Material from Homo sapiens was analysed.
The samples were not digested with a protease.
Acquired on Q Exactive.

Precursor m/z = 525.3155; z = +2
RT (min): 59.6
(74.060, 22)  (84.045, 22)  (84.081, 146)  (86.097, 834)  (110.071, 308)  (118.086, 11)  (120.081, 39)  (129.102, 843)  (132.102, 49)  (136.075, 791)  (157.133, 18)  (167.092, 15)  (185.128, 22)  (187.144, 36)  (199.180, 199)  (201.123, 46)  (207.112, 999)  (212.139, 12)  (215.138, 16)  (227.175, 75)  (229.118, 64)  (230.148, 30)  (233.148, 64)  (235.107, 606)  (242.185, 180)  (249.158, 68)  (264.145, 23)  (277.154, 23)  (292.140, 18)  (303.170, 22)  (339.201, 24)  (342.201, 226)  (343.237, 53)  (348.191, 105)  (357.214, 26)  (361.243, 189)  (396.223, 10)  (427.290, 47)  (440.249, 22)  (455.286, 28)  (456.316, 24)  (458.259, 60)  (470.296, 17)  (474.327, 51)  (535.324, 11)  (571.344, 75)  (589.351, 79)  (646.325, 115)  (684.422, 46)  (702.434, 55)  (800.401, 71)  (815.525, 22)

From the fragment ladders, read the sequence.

Given a precursor m/z of 525.3155 and a charge of 2+, the neutral mass equals 1048.616 Da.

y series read C-terminus first; origin at water plus a proton (19.018):
y1 132.102: +113.084 = L/I
y2 233.148: +101.046 = T
y3 361.243: +128.095 = K
y4 474.327: +113.084 = L/I
y5 589.351: +115.024 = D
y6 702.434: +113.083 = L/I
y7 815.525: +113.091 = L/I
Step from the last y ion to MH+: 234.10 = possibly A + Y, or F + S, or H + P

b series from the N-terminal end, starting value H+ (1.007):
b2 235.107: +234.100 = possibly A + Y, or F + S, or H + P
b3 348.191: +113.084 = L/I

Sequence with mass gaps: [234.100]LLDLKTL. L stands for leucine or isoleucine, which have the same mass.

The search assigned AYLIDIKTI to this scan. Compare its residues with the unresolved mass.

The gap of 234.100 is AY, calculated 234.100.
The peptide's calculated mass is 1048.617 Da.

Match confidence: 99%
Peak identities:
74.060  Imm-T
84.081  Imm-K-NH3
86.097  Imm-L/I
132.102  y1
136.075  Imm-Y
199.180  int. LI-CO
201.123  int. ID-CO
207.112  a2
212.139  int. KT-H2O
215.138  y2-H2O
227.175  int. LI
229.118  int. ID
230.148  int. KT
233.148  y2
235.107  b2
242.185  int. IK
249.158  int. YL-CO
277.154  int. YL
342.201  int. LID
343.237  y3-H2O
348.191  b3
357.214  int. DIK
361.243  y3
455.286  int. LIDI
456.316  y4-H2O
458.259  int. DIKT
470.296  int. IDIK
474.327  y4
571.344  y5-H2O
589.351  y5
684.422  y6-H2O
702.434  y6
815.525  y7